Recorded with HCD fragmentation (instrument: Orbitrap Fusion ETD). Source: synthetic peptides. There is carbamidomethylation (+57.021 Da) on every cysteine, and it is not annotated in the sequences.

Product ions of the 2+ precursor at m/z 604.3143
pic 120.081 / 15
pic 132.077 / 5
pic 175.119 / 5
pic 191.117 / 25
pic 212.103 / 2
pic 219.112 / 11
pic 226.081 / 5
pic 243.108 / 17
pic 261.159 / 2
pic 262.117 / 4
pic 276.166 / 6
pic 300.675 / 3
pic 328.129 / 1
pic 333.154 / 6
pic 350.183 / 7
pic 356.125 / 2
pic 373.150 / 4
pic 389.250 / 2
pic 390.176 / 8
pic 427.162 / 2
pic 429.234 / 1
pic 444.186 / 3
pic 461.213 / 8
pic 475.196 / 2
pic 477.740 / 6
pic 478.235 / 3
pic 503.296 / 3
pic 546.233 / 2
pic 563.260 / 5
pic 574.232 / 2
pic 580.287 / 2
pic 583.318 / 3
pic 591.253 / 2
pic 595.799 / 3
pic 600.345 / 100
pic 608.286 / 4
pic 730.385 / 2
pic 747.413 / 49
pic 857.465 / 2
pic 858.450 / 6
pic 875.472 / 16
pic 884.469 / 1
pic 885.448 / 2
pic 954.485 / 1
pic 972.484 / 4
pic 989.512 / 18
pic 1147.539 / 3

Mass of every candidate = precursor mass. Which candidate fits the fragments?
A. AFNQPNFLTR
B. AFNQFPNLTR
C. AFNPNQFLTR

AFNQFPNLTR, listed as B.

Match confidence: confident
Fragment ions: y1 at 175.119, y2 at 276.166, y3 at 389.250, y4 at 503.296, y5 at 600.345, y5^2 at 300.675, y6 at 747.413, y7 at 875.472, y8 at 989.512, b2 at 219.112, b3 at 333.154, b4 at 461.213, b5 at 608.286, y5-NH3 at 583.318, y6-NH3 at 730.385, y7-H2O at 857.465, y7-NH3 at 858.450, y7-H2O^2 at 429.234, y8-NH3 at 972.484, b4-NH3 at 444.186, b5-NH3 at 591.253, a2 at 191.117, a5 at 580.287, p-NH3^2 at 595.799, PN internal at 212.103, NQ internal at 243.108, FN internal at 262.117, FNQ internal at 390.176, immonium F at 120.081